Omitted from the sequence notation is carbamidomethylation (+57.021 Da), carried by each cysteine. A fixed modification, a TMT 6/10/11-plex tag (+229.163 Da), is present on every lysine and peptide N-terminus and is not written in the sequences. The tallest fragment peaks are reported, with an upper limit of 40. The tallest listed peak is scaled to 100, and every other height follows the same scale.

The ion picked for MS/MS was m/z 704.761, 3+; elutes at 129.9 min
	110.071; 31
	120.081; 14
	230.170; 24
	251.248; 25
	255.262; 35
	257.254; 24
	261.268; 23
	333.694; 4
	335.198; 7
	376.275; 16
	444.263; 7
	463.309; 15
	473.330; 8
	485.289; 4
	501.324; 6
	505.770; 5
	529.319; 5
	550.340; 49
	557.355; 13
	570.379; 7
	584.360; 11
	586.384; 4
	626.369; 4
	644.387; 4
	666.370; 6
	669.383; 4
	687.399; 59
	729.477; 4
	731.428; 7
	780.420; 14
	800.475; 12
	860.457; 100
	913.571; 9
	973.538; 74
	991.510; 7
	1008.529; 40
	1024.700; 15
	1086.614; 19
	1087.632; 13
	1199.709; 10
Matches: {"DVLSTDILILIHSSK": "99%"}
Elemental formula: C90[13C]8H168N20[15N]2O28; Theoretical neutral mass: 2111.2608 Da; Share of listed intensity explained: 63%; From protein: Unconventional myosin-VIIb (Myo7b, Q99MZ6); Position in protein: 571-585; Observed mass: 2111.261 Da
Peak assignments: 860.457 is b6 | 973.538 is b7 | 687.399 is y4 | 550.340 is y3 | 110.071 is H immonium | 230.170 is tag ion | 1086.614 is b8 | 376.275 is y1 | 463.309 is y2 | 557.355 is b3 | 800.475 is y5 | 1199.709 is b9 | 913.571 is y6 | 444.263 is b2 | 335.198 is y4-18^2 | 570.379 is y8^2 | 644.387 is b4 | 626.369 is b4-18 | 669.383 is y4-18

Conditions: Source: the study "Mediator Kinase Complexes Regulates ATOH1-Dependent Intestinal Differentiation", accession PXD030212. Sample source (organism): Mus musculus. The proteins had been digested by trypsin. The mass spectrometer was Orbitrap Exploris 480.